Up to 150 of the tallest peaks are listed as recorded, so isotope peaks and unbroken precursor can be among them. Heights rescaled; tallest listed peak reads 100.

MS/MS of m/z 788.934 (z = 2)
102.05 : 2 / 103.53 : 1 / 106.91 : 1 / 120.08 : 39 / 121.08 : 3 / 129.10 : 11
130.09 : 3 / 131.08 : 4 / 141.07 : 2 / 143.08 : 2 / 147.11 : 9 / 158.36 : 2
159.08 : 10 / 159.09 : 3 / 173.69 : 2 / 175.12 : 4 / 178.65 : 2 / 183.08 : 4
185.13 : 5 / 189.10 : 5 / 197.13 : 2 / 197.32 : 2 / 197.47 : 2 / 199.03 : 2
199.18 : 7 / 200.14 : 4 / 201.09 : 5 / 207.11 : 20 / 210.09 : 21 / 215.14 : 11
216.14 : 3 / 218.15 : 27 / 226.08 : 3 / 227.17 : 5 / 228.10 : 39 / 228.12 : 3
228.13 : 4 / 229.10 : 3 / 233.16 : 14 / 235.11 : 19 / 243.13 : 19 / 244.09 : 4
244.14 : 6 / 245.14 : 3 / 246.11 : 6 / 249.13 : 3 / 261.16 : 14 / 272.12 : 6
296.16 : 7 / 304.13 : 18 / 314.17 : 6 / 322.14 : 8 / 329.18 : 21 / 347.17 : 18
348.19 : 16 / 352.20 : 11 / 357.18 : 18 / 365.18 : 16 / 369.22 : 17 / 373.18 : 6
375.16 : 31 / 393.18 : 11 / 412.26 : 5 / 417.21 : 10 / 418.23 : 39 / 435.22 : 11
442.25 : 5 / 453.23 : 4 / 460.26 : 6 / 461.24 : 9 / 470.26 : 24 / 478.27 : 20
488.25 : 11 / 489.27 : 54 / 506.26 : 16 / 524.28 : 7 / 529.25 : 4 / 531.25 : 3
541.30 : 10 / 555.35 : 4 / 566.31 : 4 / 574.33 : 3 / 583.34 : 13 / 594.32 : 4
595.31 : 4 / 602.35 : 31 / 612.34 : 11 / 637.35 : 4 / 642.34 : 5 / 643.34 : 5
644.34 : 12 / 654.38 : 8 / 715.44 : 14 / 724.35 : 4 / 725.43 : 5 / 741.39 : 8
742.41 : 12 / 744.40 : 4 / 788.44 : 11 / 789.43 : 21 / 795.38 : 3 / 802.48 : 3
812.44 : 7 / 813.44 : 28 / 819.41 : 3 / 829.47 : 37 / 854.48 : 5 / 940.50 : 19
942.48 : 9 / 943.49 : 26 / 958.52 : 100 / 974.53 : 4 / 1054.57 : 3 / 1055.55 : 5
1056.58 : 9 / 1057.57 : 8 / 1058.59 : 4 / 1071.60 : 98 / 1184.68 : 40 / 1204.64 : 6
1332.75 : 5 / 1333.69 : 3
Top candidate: ASSFLIENLLAAEAK (confidence 99%)
Backbone bonds with an ion: 12 of 14
Observed mass: 1575.853 Da
Order not fixed by the main ion series: A1-S2, A12-E13
What each peak is: 102.05 is imm E, 120.08 is imm F, 121.08 is imm F+i, 129.10 is y1-H2O, 130.09 is y1-NH3, 131.08 is a2, 141.07 is b2-H2O, 143.08 is int(AA), 147.11 is y1, 159.08 is b2, 183.08 is int(AE-H2O), 185.13 is int(LA), 199.18 is int(LI-CO), 200.14 is y2-H2O, 201.09 is int(AE), 207.11 is int(SF-CO), 215.14 is int(IE-CO), 216.14 is int(IE-CO)+i, 218.15 is y2, 226.08 is int(EN-H2O), 227.17 is int(LI), 228.10 is b3-H2O, 228.13 is int(NL), 229.10 is b3-H2O+i, 233.16 is int(FL-CO), 235.11 is int(SF), 243.13 is int(IE), 244.09 is int(EN), 244.14 is int(IE)+i, 246.11 is b3, 261.16 is int(FL), 272.12 is int(AAE), 304.13 is int(SSF-H2O), 322.14 is int(SSF), 329.18 is y3-H2O, 348.19 is int(SFL), 357.18 is int(IEN), 365.18 is a4, 375.16 is b4-H2O, 393.18 is b4, 412.26 is int(NLLA), 418.23 is y4, 435.22 is int(SSFL), 470.26 is int(LIEN), 478.27 is a5, 488.25 is b5-H2O, 489.27 is y5, 506.26 is b5, 602.35 is y6, 715.44 is y7, 744.40 is y14-H2O²⁺, 812.44 is y8-NH3, 829.47 is y8, 940.50 is y9-H2O, 958.52 is y9, 1054.57 is y10-NH3, 1071.60 is y10, 1184.68 is y11

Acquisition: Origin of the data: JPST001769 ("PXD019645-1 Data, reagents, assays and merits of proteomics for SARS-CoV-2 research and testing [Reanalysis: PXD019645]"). Protease: trypsin. Source instrument: Orbitrap Fusion Lumos.